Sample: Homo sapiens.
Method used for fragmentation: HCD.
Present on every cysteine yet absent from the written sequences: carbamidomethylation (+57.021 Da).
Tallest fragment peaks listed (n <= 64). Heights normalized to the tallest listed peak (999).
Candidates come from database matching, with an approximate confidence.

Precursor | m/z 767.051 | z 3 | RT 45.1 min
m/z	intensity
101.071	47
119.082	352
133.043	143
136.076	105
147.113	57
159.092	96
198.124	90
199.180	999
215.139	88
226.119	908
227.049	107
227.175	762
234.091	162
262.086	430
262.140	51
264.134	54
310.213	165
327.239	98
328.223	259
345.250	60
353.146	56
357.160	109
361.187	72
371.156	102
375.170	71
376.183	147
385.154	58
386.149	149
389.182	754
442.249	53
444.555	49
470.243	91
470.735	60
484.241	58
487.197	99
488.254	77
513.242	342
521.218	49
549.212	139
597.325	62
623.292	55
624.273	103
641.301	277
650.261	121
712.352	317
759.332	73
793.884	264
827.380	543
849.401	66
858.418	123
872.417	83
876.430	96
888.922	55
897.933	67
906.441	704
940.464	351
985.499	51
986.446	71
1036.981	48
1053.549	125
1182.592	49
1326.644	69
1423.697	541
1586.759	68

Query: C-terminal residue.
K, lysine.

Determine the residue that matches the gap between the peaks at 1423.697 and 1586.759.
Measured gap 163.062 versus residue mass 163.063: a match to tyrosine (Y).

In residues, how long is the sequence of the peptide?
Residues: 19.

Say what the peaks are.
147.11 [y(1) +K], 262.14 [y(2) +D], 376.18 [y(3) +N], 513.24 [y(4) +H], 641.30 [y(5) +Q], 827.38 [y(6) +W], 940.46 [y(7) +L], 470.74 [y(7)++], 1053.55 [y(8) +I], 1182.59 [y(9) +E], 1326.64 [y(11) +GS], 1423.70 [y(12) +P], 712.35 [y(12)++], 1586.76 [y(13) +Y], 793.88 [y(13)++], 906.44 [y(15)++ +PQ], 986.45 [y(16)++ +C], 1036.98 [y(17)++ +T], 227.18 [b(2) +IL], 328.22 [b(3) +T], 488.25 [b(4) +C], 876.43 [b(7) +PQY], 623.29 [y(5)-H2O], 624.27 [y(5)-NH3], 849.40 [y(14)-NH3++], 897.93 [y(15)-NH3++], 310.21 [b(3)-H2O], 470.24 [b(4)-H2O], 858.42 [b(7)-H2O], 199.18 [a(2)], 198.12 [PQ-CO internal], 215.14 [LT internal], 226.12 [PQ internal], 234.09 [TC-CO internal], 262.09 [TC internal], 357.16 [LTC-H2O internal], 371.16 [PGSE internal], 375.17 [LTC internal], 386.15 [CPQ internal], 389.18 [PQY internal], 484.24 [PGSEI internal], 487.20 [TCPQ internal], 549.21 [CPQY internal], 597.33 [PGSEIL internal], 101.07 [Imm-Q], 133.04 [Imm-C(cam)], 136.08 [Imm-Y], 159.09 [Imm-W]

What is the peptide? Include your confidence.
{"ILTCPQYPGSEILWQHNDK": "99%"}

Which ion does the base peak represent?
m/z 199.180 is a(2): the first 2 residues (IL), charge 1+, minus CO.

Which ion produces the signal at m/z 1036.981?
Assignment for m/z 1036.981: y(17)++, i.e. the last 17 residues (TCPQYPGSEILWQHNDK), charge 2+.

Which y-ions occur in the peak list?
y1, y2, y3, y4, y5, y6, y7, y8, y9, y11, y12, y13, y15, y16 and y17.

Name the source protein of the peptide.
T-cell surface glycoprotein CD3 epsilon chain (CD3E, P07766), residues 46 to 64.